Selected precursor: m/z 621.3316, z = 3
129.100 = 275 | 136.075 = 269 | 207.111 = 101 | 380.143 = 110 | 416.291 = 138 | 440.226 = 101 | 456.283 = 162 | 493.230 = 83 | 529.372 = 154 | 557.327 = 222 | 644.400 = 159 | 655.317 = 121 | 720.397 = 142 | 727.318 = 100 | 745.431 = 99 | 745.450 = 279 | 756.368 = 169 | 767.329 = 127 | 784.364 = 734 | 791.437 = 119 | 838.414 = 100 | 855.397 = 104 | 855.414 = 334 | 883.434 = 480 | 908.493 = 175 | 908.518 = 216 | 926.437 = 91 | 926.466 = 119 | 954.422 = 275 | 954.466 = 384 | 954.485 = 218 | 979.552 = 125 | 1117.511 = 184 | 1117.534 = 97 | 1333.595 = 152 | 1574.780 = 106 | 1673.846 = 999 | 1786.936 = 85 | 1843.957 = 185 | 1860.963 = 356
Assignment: GPERSQEVAYTDIKVIG (confident, 99%)
PTMs: none; Chemical formula: C81H132N22O28; Calculated mass: 1860.9581 Da; Precursor mass error: +8.0 ppm; Backbone bonds with an ion: 12 of 16; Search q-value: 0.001; Protein match: Glycogen synthase kinase-3 alpha (GSK3A, P49840); Observed mass: 1860.973 Da; Residues the ladder does not order: G1-R4, S5-Q6
Interpreted peaks: 136.075: Y immonium, 380.143: internal-YTD, 416.291: y4, 440.226: b4, 456.283: internal-DIKV, 493.230: internal-YTDI, 529.372: y5, 644.400: y6, 655.317: b6, 745.450: y7, 756.368: a7, 767.329: b7-NH3, 784.364: b7, 883.434: b8, 908.518: y8, 926.466: a9, 954.466: b9, 979.552: y9, 1117.534: b10, 1333.595: b12, 1574.780: b14, 1673.846: b15, 1786.936: b16

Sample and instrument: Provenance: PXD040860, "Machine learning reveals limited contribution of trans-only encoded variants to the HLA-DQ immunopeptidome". The sample is from Homo sapiens. Sample conditions: run type: fraction series; strain: IHW09061; material: HLA-homozygous B lymphoblastoid cells; medium: RPMI with 15% fetal bovine serum and sodium pyruvate; extract: HLA-DQ-bound peptides (SPVL3 antibody affinity eluate); fraction: RP-HPLC fraction 20. Enzyme: none (no digestion step). The data come from TripleTOF 5600.